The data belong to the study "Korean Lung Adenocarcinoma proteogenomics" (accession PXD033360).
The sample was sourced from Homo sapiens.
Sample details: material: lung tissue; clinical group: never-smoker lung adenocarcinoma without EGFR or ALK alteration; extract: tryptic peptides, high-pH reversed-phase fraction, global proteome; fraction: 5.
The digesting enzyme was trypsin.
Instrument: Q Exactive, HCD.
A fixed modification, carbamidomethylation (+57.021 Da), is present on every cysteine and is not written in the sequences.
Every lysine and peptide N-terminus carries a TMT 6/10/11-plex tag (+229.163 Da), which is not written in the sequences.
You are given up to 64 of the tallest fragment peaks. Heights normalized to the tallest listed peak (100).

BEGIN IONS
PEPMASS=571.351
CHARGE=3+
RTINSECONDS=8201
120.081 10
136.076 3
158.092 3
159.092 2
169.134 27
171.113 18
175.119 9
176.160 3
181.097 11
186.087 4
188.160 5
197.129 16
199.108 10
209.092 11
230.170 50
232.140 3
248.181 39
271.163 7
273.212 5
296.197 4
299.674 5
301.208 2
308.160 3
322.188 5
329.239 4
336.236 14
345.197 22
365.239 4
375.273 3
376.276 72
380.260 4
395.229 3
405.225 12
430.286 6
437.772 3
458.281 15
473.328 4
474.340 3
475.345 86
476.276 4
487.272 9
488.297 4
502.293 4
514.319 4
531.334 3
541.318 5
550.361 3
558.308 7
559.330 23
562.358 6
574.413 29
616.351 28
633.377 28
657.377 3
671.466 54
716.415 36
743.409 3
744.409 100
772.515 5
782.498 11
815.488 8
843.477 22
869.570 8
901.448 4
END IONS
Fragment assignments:
376.28: y(1)
475.35: y(2)
574.41: y(3)
671.47: y(4)
336.24: y(4)(2+)
772.52: y(5)
869.57: y(6)
345.20: b(1)
458.28: b(2)
559.33: b(3)
616.35: b(4)
744.41: b(5)
843.48: b(6)
541.32: b(3)-H2O
430.29: a(2)
531.33: a(3)
716.42: a(5)
815.49: a(6)
158.09: int GQ-CO
169.13: int VP-CO
171.11: int PT-CO
181.10: int PT-H2O
186.09: int GQ
197.13: int VP
199.11: int PT
296.20: int PVV
395.23: int VPTP
230.17: cleaved tag
Call: DLTGQVPTPVVK (almost certain)
Modifications: only the fixed ones; Elemental formula: C72[13C]8H136N16[15N]2O22; Calculated monoisotopic mass: 1711.0286 Da; Matched intensity: 74%; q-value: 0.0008; Protein match: Microtubule-associated protein 1B (MAP1B, P46821); Location: 520-531; Taxon: Homo sapiens; Neutral mass: 1711.031 Da; Order taken from the database: none